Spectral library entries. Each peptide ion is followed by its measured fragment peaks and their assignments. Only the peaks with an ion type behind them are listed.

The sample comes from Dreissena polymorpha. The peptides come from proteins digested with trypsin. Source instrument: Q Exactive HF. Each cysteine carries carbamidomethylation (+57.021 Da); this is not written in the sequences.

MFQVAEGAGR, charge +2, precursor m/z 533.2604
BEGIN PEAKS
84.0449;42.9 = immonium E-H2O
101.0713;68.2 = immonium Q
102.0554;9.3 = immonium E
104.0533;42.4 = immonium M
112.0876;5.0 = immonium R-NH3
120.0809;73.9 = immonium F
158.0932;6.3 = y1-NH3
175.1191;45.7 = y1
251.1212;100.0 = a2
279.1161;22.8 = b2
360.2001;48.7 = y4
385.2039;20.1 = y8-H2O²⁺
407.1756;21.6 = b3
446.2367;5.4 = internal FQVA
489.2423;30.9 = y5
560.2781;94.4 = y6
659.3466;81.5 = y7
769.3941;5.8 = y8-H2O
770.3840;17.5 = y8-NH3
787.4064;50.5 = y8
934.4689;15.6 = y9
END PEAKS
Confidence: 0.99

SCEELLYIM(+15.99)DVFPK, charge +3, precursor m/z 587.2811
BEGIN PEAKS
129.1021;38.5 = y1-H2O
130.0863;10.1 = y1-NH3
136.0757;100.0 = immonium Y
147.1127;16.2 = y1
215.1393;4.9 = internal EL-CO
220.0752;3.3 = a2
226.1546;10.6 = y2-H2O
243.1337;3.5 = internal EL
244.1654;75.0 = y2
248.0697;18.3 = b2
249.1593;20.1 = internal LY-CO
259.0925;13.0 = internal EE
261.1258;3.8 = internal IM(+15.99)
263.0701;11.9 = internal M(+15.99)D
277.1550;3.9 = internal LY
290.0781;4.3 = internal CE
354.1642;4.6 = internal EEL-H2O
362.1368;24.7 = internal M(+15.99)DV
372.1759;13.3 = internal EEL
376.1516;3.6 = internal IM(+15.99)D
377.1117;11.9 = b3
391.2309;23.3 = y3
419.1219;14.4 = internal CEE
475.2236;4.0 = internal IM(+15.99)DV
488.1430;4.5 = b4-H2O
490.3028;5.4 = y4
506.1571;22.9 = b4
591.2419;6.0 = a5
601.2329;10.5 = b5-H2O
605.3282;5.5 = y5
619.2394;14.9 = b5
688.3640;16.3 = y6-CH4SO
752.3644;23.0 = y6
801.4443;14.2 = y7-CH4SO
865.4469;12.8 = y7
964.5109;5.8 = y8-CH4SO
END PEAKS
Confidence: 0.99

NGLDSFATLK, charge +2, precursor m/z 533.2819
BEGIN PEAKS
74.0608;4.8 = immonium T
84.0813;22.5 = immonium K-NH3
86.0969;100.0 = immonium L/I
87.0558;26.6 = a1
88.0398;32.3 = immonium D
120.0809;32.3 = immonium F
129.1022;38.8 = y1-H2O
130.0866;12.4 = y1-NH3
144.0764;28.2 = a2
147.1128;28.1 = y1
172.0713;57.4 = b2
201.1237;3.4 = internal LD-CO
229.1185;2.8 = internal LD
235.1073;3.7 = internal SF
260.1961;14.3 = y2
267.1447;4.3 = b3-H2O
268.1300;11.8 = b3-NH3
285.1556;20.2 = b3
306.1446;3.0 = internal SFA
332.1222;4.0 = internal DSF-H2O
350.1362;3.9 = internal DSF
361.2446;21.2 = y3
414.2702;8.1 = y4-H2O
432.2835;13.6 = y4
579.3487;10.8 = y5
666.3847;23.5 = y6
763.3963;11.0 = y7-H2O
781.4092;51.6 = y7
894.4857;8.5 = y8
951.5036;3.0 = y9
END PEAKS
Confidence: 0.99

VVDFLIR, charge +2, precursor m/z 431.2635
BEGIN PEAKS
72.0814;100.0 = immonium V
86.0970;7.2 = immonium L/I
120.0816;3.1 = immonium F
158.0934;2.2 = y1-NH3
171.1492;64.3 = a2
175.1191;17.8 = y1
199.1445;11.0 = b2
199.1803;2.9 = internal LI-CO
215.1034;1.1 = internal VD
227.1762;1.1 = internal LI
235.1078;3.6 = internal DF-CO
261.1585;2.3 = internal FL
263.1023;10.1 = internal DF
271.1760;6.7 = y2-NH3
288.2030;4.1 = y2
314.1711;1.4 = b3
362.1704;1.3 = internal VDF
376.1873;7.1 = internal DFL
384.2632;1.4 = y3-NH3
401.2874;4.9 = y3
548.3549;27.3 = y4
646.3539;1.2 = y5-NH3
663.3824;41.4 = y5
762.4503;6.8 = y6
END PEAKS
Confidence: 0.99

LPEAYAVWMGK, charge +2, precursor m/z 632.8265
BEGIN PEAKS
102.0550;20.5 = immonium E
104.0530;32.3 = immonium M
129.1022;100.0 = y1-H2O
130.0860;27.9 = y1-NH3
136.0758;78.7 = immonium Y
147.1127;36.6 = y1
159.0916;33.8 = immonium W
183.1499;38.1 = a2
186.1243;9.2 = y2-H2O
204.1349;65.7 = y2
211.1434;22.0 = b2
298.1392;54.6 = internal PEA
335.1747;35.9 = y3
340.1865;6.5 = b3
521.2541;48.8 = y4
532.2400;18.3 = internal PEAYA
576.2811;24.2 = y10²⁺
620.3277;11.3 = y5
691.3593;24.9 = y6
854.4194;30.2 = y7
925.4627;57.4 = y8
1054.4976;31.1 = y9
END PEAKS
Confidence: 0.99